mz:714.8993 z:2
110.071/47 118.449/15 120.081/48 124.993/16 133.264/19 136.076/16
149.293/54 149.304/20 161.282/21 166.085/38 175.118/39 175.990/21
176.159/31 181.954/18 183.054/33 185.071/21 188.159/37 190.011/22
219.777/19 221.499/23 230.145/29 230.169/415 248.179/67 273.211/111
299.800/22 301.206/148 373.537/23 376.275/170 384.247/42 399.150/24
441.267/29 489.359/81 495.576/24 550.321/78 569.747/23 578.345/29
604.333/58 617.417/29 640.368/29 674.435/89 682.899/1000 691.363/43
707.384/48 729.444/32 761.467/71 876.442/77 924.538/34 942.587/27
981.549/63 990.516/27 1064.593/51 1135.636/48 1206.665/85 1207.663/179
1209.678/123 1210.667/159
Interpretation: [TMT6plex]-AM[Oxidation]GYSGQLK[TMT6plex]
How sure: confident
Modified residues: a TMT 6/10/11-plex tag on the N-terminus, oxidation on M2 and a TMT 6/10/11-plex tag on K9 | Elemental formula: C57[13C]8H107N13[15N]2O18S | Theoretical neutral mass: 1427.7848 Da | Matched intensity: 59% | Cleavages seen: 8 of 8 | Precursor neutral mass: 1427.784 Da | Specificity: one end was not made by the enzyme | Residues whose order the peaks leave open: none
Explained peaks:
| m/z | ion |
|---|---|
| 136.076 | Imm-Y |
| 230.169 | tag ion |
| 273.211 | a1 |
| 301.206 | b1 |
| 376.275 | y1 |
| 441.267 | b3-CH4SO |
| 489.359 | y2 |
| 617.417 | y3 |
| 674.435 | y4 |
| 682.899 | precursor-CH4SO 2+ |
| 691.363 | b5-CH4SO |
| 761.467 | y5 |
| 876.442 | b7-CH4SO |
| 924.538 | y6 |
| 981.549 | y7 |
| 1064.593 | y8-CH4SO |

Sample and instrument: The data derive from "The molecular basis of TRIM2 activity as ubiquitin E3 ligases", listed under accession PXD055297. Organisms in this study: Homo sapiens and Mus musculus. Conditions of this sample: method: TMT isobaric labelling, high pH reversed-phase fractionation, nanoLC-MS/MS DDA; fraction: fraction 3. Digestion was done with trypsin. Ions fragmented via HCD.